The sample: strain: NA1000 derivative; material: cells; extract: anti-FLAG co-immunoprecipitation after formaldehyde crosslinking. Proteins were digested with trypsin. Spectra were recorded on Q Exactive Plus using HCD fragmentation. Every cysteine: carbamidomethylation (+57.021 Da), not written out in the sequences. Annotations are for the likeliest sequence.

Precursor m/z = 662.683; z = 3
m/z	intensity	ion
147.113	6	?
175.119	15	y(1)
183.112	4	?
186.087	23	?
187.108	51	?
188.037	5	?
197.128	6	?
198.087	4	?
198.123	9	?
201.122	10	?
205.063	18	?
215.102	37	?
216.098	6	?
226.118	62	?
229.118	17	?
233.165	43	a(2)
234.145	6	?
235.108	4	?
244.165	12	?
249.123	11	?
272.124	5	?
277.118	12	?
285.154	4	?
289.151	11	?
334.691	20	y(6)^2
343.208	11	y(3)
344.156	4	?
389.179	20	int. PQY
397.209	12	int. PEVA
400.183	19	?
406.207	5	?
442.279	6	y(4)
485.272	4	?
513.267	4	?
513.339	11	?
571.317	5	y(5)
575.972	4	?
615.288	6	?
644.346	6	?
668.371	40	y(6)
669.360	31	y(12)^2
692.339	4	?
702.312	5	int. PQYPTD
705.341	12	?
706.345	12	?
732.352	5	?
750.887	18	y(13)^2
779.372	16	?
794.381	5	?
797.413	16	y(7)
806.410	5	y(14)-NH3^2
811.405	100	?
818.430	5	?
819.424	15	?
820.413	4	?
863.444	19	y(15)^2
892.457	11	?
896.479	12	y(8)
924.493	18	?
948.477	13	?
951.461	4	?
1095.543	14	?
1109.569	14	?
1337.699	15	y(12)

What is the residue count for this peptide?
17 amino acid residues.

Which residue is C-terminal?
Residue: arginine (R).

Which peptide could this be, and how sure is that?
FLPQYPTDKVEPEVAPR
Assignment confidence: 99%